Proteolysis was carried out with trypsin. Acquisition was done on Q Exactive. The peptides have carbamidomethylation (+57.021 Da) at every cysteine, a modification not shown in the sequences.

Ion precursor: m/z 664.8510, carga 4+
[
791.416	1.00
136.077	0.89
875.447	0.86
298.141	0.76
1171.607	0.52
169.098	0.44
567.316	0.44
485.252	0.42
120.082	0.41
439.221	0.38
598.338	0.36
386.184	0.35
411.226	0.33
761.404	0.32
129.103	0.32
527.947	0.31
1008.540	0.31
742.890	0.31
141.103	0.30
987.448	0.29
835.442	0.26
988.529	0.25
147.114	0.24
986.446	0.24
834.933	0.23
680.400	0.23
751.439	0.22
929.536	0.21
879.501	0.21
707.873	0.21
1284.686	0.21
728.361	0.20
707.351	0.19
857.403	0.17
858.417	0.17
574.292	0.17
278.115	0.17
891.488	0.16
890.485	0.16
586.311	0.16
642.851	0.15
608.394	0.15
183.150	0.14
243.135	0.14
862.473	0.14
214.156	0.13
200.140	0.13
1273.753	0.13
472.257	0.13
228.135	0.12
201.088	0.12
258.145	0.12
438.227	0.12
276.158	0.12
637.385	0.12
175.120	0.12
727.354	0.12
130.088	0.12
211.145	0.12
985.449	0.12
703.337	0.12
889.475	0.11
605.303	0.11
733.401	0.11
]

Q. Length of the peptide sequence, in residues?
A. 22 residues in total.

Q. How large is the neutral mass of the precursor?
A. 2655.375 Da, found by subtracting 1.00728 from the m/z and multiplying the difference by 4.

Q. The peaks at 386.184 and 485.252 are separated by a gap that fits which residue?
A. Between the peaks lies a gap of 99.068, matching valine (V), for which the residue mass is 99.068.

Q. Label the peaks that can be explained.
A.
  147.11 y1
  276.16 y2
  439.22 y3
  567.32 y4
  680.40 y5
  751.44 y6
  879.50 y7
  1008.54 y8
  1171.61 y9
  586.31 y9++
  1284.69 y10
  642.85 y10++
  742.89 y12++
  791.42 y13++
  527.95 y13+++
  834.93 y14++
  386.18 b3
  485.25 b4
  598.34 b5
  761.40 b6
  875.45 b7
  438.23 b7++
  988.53 b8
  129.10 y1-H2O
  130.09 y1-NH3
  258.15 y2-H2O
  862.47 y7-NH3
  858.42 b7-NH3
  141.10 int PA-CO
  169.10 int PA
  200.14 int NL-CO
  201.09 int AE
  228.14 int NL
  243.14 int EL
  278.12 int YN
  298.14 int PAE
  411.23 int PAEL
  574.29 int PAELY
  703.34 int PAELYE
  120.08 imm(F)
  136.08 imm(Y)
  835.44 y14++ isotope

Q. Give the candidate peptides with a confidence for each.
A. FTHVLYNLSPAELYEQAIKYEK, probability 99%

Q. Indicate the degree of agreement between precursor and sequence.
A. The m/z calculates to 664.8469, so the error is +6.2 ppm.